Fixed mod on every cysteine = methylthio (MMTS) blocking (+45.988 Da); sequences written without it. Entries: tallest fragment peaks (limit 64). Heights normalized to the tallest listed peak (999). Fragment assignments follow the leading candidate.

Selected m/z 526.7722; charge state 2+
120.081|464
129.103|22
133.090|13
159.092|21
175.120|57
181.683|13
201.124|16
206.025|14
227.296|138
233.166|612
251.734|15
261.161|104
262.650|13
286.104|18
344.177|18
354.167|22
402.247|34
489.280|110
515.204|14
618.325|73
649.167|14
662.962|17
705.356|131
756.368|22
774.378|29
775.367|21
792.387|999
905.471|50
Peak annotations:
m/z 175.12: y1 +R
m/z 402.25: y4 +GAV
m/z 489.28: y5 +S
m/z 618.33: y6 +E
m/z 705.36: y7 +S
m/z 792.39: y8 +S
m/z 905.47: y9 +I
m/z 261.16: b2 +FI
m/z 344.18: y7-H2O^2
m/z 774.38: y8-H2O
m/z 775.37: y8-NH3
m/z 233.17: a2
m/z 201.12: int. IS
m/z 120.08: F immonium
Best match: FISSESGAVR
Assignment confidence: very strong
Not ruled out: none
Formula: C45H73N13O16
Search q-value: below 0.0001
Order not shown by the fragments: G7-V9

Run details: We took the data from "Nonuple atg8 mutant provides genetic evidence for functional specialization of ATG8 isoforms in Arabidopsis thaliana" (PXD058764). Sample: Arabidopsis thaliana. Recorded for this sample: strain: Col-0; material: seedlings, 7-day-old; extract: streptavidin pull-down of biotinylated proteins, on-bead trypsin digest. Digested with trypsin. Setup: Orbitrap Exploris 480, HCD.